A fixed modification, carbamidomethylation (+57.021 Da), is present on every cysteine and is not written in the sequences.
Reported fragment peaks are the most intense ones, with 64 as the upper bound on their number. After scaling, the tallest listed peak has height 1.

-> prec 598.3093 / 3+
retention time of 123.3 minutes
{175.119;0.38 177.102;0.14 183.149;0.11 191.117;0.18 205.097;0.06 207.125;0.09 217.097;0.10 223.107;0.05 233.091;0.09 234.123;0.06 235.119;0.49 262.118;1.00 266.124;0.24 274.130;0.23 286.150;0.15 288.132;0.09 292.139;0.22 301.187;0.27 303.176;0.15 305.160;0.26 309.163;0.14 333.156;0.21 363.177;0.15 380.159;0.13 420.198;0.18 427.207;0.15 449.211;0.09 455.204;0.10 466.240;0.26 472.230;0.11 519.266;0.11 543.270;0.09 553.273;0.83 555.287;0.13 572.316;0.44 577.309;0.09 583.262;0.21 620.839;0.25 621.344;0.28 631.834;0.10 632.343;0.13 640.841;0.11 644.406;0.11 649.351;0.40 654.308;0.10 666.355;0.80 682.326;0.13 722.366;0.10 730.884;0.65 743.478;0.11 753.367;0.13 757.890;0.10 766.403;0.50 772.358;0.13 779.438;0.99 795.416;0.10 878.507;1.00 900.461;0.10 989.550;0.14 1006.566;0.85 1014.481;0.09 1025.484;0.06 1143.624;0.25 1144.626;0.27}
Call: GGFAYGPHQVLLSYQR, secure
Elemental formula: C83H121N23O22; Precursor mass error: +0.2 ppm; Share of listed intensity explained: 74%; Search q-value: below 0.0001; Protein match: Tyrosine porin OpdT (opdT, Q9I0X7); Position in protein: 295-310; Precursor neutral mass: 1791.906 Da; Stretches of unproven order: G1-F3, G6-P7
Annotation: y1 (175.12), GF-CO internal (177.10), GF internal (205.10), PH-CO internal (207.13), a3 (234.12), PH internal (235.12), b3 (262.12), HQ internal (266.12), y2-NH3 (286.15), GPH internal (292.14), y2 (303.18), a4 (305.16), b4 (333.16), PHQ internal (363.18), GPHQ internal (420.20), y3-NH3 (449.21), YGPH internal (455.20), y3 (466.24), y4 (553.27), y9++ (572.32), y11-NH3++ (640.84), y11++ (649.35), y5 (666.36), y12-NH3++ (722.37), y12++ (730.88), y13-NH3++ (757.89), y13++ (766.40), y6 (779.44), y7 (878.51), y8 (1006.57), b10 (1014.48), y9 (1143.62), y9 13C (1144.63)

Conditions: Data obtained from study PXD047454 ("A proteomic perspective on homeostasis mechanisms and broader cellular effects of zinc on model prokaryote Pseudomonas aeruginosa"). Species of origin: Pseudomonas aeruginosa PAO1. Conditions of this sample: material: cells; medium: M9 minimal medium; time: 16 h (mid-log phase). Proteins were subjected to digestion with trypsin. Analysis was carried out on Q Exactive.